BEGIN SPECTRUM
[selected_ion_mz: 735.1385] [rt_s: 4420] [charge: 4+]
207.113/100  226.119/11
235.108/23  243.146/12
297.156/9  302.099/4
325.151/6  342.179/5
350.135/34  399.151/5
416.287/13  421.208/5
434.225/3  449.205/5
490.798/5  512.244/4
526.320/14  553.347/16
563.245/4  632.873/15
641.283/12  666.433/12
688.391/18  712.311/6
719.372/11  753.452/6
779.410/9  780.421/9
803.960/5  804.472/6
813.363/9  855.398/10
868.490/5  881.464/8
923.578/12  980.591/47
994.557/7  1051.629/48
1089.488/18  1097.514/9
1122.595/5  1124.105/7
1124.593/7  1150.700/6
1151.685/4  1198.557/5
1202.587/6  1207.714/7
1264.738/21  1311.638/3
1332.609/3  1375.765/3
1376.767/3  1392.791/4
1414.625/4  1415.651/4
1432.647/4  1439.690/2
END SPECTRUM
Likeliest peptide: SFDVNKPGEDIETLQGGVAGGSILHGVLK
Confidence: 0.99
Share of listed intensity explained: 76% | Backbone bonds with an ion: 19 of 28 | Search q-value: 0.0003 | Observed mass: 2936.525 Da | Stretches of unproven order: S1-F2, P7-D10, G21-I23, G26-K29
Peaks accounted for:
ion	m/z
a2	207.113
b2	235.108
int NK	243.146
int GED	302.099
int QGGV	342.179
b3	350.135
int PGED	399.151
y4	416.287
a4	421.208
b4	449.205
y10²⁺	490.798
y11²⁺	526.320
y5	553.347
b5	563.245
y14²⁺	632.873
int PGEDIE	641.283
y6	666.433
y15-NH3²⁺	688.391
y16²⁺	753.452
y17²⁺	803.960
y18²⁺	868.490
y9	923.578
y10	980.591
y11	1051.629
b10	1089.488
y23²⁺	1124.105
y12	1150.700
y13	1207.714
y14	1264.738
y15-NH3	1375.765
y15-NH3 13C	1376.767
y15	1392.791
b13-NH3	1415.651
b13	1432.647

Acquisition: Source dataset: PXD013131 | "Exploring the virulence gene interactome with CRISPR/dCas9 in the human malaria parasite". The sample under study is from Plasmodium falciparum 3D7. Experimental condition: strain: 3D7. Proteins were digested with trypsin. Fragmentation: HCD; instrument: Q Exactive HF-X.